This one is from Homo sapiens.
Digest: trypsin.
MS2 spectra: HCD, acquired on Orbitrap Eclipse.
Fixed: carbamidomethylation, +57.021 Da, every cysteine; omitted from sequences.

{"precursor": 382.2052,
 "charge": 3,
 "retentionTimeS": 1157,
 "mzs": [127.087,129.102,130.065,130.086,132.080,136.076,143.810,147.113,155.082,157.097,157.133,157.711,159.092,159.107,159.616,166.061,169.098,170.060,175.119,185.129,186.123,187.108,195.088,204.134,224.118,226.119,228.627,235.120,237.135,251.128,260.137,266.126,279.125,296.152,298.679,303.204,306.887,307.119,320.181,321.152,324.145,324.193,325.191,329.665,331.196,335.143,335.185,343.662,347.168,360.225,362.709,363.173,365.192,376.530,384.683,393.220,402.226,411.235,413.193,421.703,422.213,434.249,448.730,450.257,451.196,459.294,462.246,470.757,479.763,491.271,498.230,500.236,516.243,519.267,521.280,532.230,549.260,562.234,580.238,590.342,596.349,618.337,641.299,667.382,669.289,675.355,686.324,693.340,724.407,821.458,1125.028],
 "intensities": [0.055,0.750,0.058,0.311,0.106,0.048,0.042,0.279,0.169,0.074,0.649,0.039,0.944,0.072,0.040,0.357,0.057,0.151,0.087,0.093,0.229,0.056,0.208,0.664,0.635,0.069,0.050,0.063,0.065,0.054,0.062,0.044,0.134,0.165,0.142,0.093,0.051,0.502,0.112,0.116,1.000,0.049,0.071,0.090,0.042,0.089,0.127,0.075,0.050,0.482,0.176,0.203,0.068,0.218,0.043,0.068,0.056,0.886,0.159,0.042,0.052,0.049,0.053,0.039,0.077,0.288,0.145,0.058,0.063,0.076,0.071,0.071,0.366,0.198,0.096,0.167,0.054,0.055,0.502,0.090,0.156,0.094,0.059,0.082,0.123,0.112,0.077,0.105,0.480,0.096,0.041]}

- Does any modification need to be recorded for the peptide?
  None to report.

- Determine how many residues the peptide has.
  11 residues long.

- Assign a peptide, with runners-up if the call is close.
    WHPGAHVGVGK - almost certain

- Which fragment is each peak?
  147.113 (y1), 204.134 (y2), 303.204 (y3), 360.225 (y4), 459.294 (y5), 596.349 (y6), 298.679 (y6^2+), 667.382 (y7), 724.407 (y8), 362.709 (y8^2+), 821.458 (y9), 411.235 (y9^2+), 479.763 (y10^2+), 320.181 (y10^3+), 324.145 (b2), 549.260 (b5), 686.324 (b6), 343.662 (b6^2+), 421.703 (b8^2+), 129.102 (y1-18), 130.086 (y1-17), 186.123 (y2-18), 187.108 (y2-17), 266.126 (b5-18^2+), 296.152 (a2), 376.530 (prec-17^3+), 127.087 (internal PG-28), 155.082 (internal PG), 157.097 (internal VG), 226.119 (internal PGA), 235.120 (internal HP), 237.135 (internal HV), 365.192 (internal GAHV), 462.246 (internal PGAHV), 519.267 (internal PGAHVG), 159.092 (Imm-W)